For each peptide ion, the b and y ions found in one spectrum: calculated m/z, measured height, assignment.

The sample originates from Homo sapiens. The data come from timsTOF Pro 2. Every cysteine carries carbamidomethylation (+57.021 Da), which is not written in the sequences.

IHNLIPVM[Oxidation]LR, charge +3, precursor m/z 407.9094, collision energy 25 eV
365.19,100 <b3>
631.36,70 <y5>
534.31,47 <y4>
478.28,41 <b4>
435.24,27 <y3>

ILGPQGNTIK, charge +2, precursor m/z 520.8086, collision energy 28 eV
814.44,100 <y8>
532.31,86 <y5>
660.37,68 <y6>
361.24,40 <y3>
284.20,34 <b3>
757.42,33 <y7>
927.53,25 <y9>

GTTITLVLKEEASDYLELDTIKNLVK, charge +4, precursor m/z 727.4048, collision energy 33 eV
465.78,100 <y8^2+>
522.33,82 <y9^2+>
643.39,75 <y11^2+>
408.27,71 <y7^2+>
714.49,70 <y6>
815.53,60 <y7>
724.92,53 <y12^2+>
601.40,51 <y5>
925.99,49 <y16^2+>
861.47,46 <y15^2+>
729.89,43 <b14^2+>
586.85,42 <y10^2+>
1054.56,40 <y18^2+>
260.12,36 <b3>
825.95,33 <y14^2+>
587.34,31 <b6>
1172.69,27 <y10>
1043.65,26 <y9>
930.56,25 <y8>
686.41,16 <b7>

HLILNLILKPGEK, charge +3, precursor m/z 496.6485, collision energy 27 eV
671.41,100 <y6>
784.49,82 <y7>
477.32,74 <b4>
430.23,70 <y4>
591.36,67 <b5>
704.45,66 <b6>
409.27,61 <b7^2+>
817.53,58 <b7>
558.32,53 <y5>
671.42,50 <b12^2+>
364.23,43 <b3>